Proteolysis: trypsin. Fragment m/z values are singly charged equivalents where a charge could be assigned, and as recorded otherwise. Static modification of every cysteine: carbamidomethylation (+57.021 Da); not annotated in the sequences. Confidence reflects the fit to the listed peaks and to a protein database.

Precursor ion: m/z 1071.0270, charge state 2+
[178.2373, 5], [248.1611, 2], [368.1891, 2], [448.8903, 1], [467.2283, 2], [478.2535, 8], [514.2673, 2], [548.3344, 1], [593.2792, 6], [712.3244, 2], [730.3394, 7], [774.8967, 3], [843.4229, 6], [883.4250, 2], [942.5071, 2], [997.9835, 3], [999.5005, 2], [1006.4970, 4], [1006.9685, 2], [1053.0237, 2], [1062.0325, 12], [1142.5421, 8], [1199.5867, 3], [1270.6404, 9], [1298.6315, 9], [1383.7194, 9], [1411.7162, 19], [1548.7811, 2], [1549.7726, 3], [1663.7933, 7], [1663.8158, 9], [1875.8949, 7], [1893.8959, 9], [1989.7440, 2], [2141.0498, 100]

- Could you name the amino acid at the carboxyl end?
  That is lysine (K).

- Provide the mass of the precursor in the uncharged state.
  That works out to 2140.039 Da: (m/z − 1.00728) × 2.

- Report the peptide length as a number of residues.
  19 residues long.

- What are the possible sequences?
  1. ERVEVSNQAEGVLHDTETK - 99%

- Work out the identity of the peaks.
  248.1611: y2; 478.2535: y4; 593.2792: y5; 730.3394: y6; 843.4229: y7; 942.5071: y8; 999.5005: y9; 1006.4970: y18(2+); 514.2673: b4; 1142.5421: b10; 1199.5867: b11; 1298.6315: b12; 1411.7162: b13; 1548.7811: b14; 774.8967: b14(2+); 1663.7933: b15; 1893.8959: b17; 997.9835: b18(2+); 712.3244: y6-18; 368.1891: b3-17; 1875.8949: b17-18; 1270.6404: a12; 1383.7194: a13; 1062.0325: prec-18(2+); 2141.0498: prec; 467.2283: int LHDT; 1549.7726: b14 isotope

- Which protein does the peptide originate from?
  Heat shock 70 kDa protein cognate 5 (LOC118278928, A0A5Q0TYX6, Spodoptera frugiperda), residues 584 to 602 (shared; other genes: 3).

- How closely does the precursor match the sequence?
  The expected m/z is 1071.0271, making the error -0.1 ppm.